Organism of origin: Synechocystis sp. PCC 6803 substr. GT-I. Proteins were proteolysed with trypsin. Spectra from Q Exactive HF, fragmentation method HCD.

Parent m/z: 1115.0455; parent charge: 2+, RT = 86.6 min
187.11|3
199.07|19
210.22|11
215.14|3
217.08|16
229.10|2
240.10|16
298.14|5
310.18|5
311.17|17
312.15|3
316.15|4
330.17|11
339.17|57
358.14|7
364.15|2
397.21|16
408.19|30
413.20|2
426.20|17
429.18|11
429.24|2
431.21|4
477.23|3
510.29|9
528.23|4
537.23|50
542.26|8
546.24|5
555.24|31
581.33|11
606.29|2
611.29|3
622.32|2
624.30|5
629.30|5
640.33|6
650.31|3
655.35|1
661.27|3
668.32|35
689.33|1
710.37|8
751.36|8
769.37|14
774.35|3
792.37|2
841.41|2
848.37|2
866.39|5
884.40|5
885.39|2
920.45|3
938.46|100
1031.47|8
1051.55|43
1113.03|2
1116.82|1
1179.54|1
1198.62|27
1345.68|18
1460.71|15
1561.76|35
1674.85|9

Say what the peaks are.
y2 (310.18), y3 (397.21), y4 (510.29), y5 (581.33), y6 (710.37), y7 (841.41), y8 (938.46), y9 (1051.55), y10 (1198.62), y11 (1345.68), y12 (1460.71), y13 (1561.76), y14 (1674.85), b2 (240.10), b3 (339.17), b4 (426.20), b5 (555.24), b6 (668.32), b7 (769.37), b8 (884.40), b9 (1031.47), y8-H2O (920.45), b4-H2O (408.19), b5-H2O (537.23), b6-H2O (650.31), b7-H2O (751.36), b8-H2O (866.39), a3 (311.17), a6 (640.33), internal-VS (187.11), internal-SE-H2O (199.07), internal-IT (215.14), internal-SE (217.08), internal-PM (229.10), internal-VSE-H2O (298.14), internal-SEI-H2O (312.15), internal-VSE (316.15), internal-SEI (330.17), internal-PME (358.14), internal-TDF (364.15), internal-PMEA (429.18), internal-VSEI (429.24), internal-SEIT (431.21), internal-ITDF (477.23), internal-PMEAL (542.26), internal-PMEALS (629.30)

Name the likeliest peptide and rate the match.
(-17.03)-QQVSEITDFFLPMEALSYK (99%)

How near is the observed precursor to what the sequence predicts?
m/z (calc) = 1115.0428; error = +2.4 ppm.

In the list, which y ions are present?
y2, y3, y4, y5, y6, y7, y8, y9, y10, y11, y12, y13 and y14.

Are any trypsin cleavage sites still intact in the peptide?
Missed sites: 0.